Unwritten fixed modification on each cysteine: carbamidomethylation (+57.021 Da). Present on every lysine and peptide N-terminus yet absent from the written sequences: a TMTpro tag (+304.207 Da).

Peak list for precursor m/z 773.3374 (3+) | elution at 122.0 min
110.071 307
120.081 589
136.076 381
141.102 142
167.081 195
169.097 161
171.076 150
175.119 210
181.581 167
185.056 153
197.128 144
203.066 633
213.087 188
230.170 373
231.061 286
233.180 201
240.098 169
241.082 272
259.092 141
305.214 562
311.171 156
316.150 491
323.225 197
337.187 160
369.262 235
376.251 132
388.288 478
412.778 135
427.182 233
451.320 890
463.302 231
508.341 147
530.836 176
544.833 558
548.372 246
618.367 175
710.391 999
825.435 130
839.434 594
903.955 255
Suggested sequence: KSTYFS[Phospho]DEEELS[Phospho]D (0.99)
PTMs: phosphorylation on S6 and phosphorylation on S12
Precursor error: -1.4 ppm
Intensity explained: 52%
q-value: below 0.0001
Protein's organism: Homo sapiens
Observed mass: 2316.990 Da
Residues whose order the peaks leave open: S6-D13
Peak identities: {"710.391": "b_7-H3PO4(2+)", "203.066": "y_2-H3PO4", "839.434": "b_9-H3PO4(2+)", "120.081": "immonium F", "305.214": "intact tag", "544.833": "b_4(2+)", "316.150": "y_3-H3PO4", "136.076": "immonium Y", "241.082": "int(EE-H2O)", "903.955": "b_10-H3PO4(2+)", "369.262": "b_1(2+)", "463.302": "b_3(2+)", "618.367": "b_5(2+)", "259.092": "int(EE)", "412.778": "b_2(2+)"}

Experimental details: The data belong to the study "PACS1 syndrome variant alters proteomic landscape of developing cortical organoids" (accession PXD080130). Sample species: Homo sapiens. Experimental condition: material: cortical organoids. The proteins underwent trypsin digestion. The spectra come from Orbitrap Fusion Lumos, and fragmentation was by HCD.